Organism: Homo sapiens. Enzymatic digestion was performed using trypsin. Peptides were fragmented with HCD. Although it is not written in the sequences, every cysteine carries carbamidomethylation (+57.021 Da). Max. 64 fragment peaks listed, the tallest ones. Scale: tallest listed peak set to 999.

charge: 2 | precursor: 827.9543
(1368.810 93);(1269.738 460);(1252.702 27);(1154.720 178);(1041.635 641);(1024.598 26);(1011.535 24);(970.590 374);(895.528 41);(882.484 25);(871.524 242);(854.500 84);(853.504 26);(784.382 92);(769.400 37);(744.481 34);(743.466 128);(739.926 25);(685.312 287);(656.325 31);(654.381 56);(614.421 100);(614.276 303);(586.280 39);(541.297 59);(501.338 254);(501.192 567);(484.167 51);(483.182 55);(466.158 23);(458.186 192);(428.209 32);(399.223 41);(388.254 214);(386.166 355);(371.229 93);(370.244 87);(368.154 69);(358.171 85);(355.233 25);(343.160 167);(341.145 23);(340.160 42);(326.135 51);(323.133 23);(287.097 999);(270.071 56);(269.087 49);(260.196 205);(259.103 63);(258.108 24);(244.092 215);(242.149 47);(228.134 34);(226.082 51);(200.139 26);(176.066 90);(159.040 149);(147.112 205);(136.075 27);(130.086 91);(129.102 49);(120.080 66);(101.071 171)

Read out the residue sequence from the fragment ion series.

Precursor m/z = 827.9543, charge = 2+, neutral mass = 1653.894 Da.

The y-ion series, read from the C-terminus, with a start of 19.018 (water plus a proton):
y1 147.112: +128.094 = K
y2 260.196: +113.084 = L/I
y3 388.254: +128.058 = Q
y4 501.338: +113.084 = L/I
y5 614.421: +113.083 = L/I
y6 743.466: +129.045 = E
y7 871.524: +128.058 = Q
y8 970.590: +99.066 = V
y9 1041.635: +71.045 = A
y10 1154.720: +113.085 = L/I
y11 1269.738: +115.018 = D
y12 1368.810: +99.072 = V
MH+ exceeds the last y ion by 286.09, corresponding to residues left unassigned

b series from the N-terminal end, starting value H+ (1.007):
b1 159.040: +158.033 = D with the terminal +43.01
b2 287.097: +128.057 = Q
b3 386.166: +99.069 = V
b4 501.192: +115.026 = D
b5 614.276: +113.084 = L/I
b6 685.312: +71.036 = A
b7 784.382: +99.070 = V

Sequence matched: [+43.0058]-DQVDIAVQELLQLK (theoretical mass 1653.894 Da). The ladders do not distinguish L from I.

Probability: 99%
Matched peaks:
m/z 101.071: imm Q
m/z 129.102: y(1)-H2O+
m/z 130.086: y(1)-NH3+
m/z 147.112: y(1)+
m/z 159.040: b(1)+
m/z 200.139: internal-QV-CO
m/z 228.134: internal-QV
m/z 242.149: internal-LQ
m/z 258.108: internal-QE
m/z 259.103: a(2)+
m/z 260.196: y(2)+
m/z 269.087: b(2)-H2O+
m/z 270.071: b(2)-NH3+
m/z 287.097: b(2)+
m/z 343.160: internal-QVD
m/z 355.233: internal-LLQ
m/z 358.171: a(3)+
m/z 368.154: b(3)-H2O+
m/z 370.244: y(3)-H2O+
m/z 371.229: y(3)-NH3+
m/z 386.166: b(3)+
m/z 388.254: y(3)+
m/z 399.223: internal-VDIA
m/z 483.182: b(4)-H2O+
m/z 484.167: b(4)-NH3+
m/z 501.192: b(4)+
m/z 501.338: y(4)+
m/z 586.280: a(5)+
m/z 614.276: b(5)+
m/z 614.421: y(5)+
m/z 685.312: b(6)+
m/z 739.926: y(13)-H2O++
m/z 743.466: y(6)+
m/z 784.382: b(7)+
m/z 853.504: y(7)-H2O+
m/z 854.500: y(7)-NH3+
m/z 871.524: y(7)+
m/z 970.590: y(8)+
m/z 1024.598: y(9)-NH3+
m/z 1041.635: y(9)+
m/z 1154.720: y(10)+
m/z 1252.702: y(11)-NH3+
m/z 1269.738: y(11)+
m/z 1368.810: y(12)+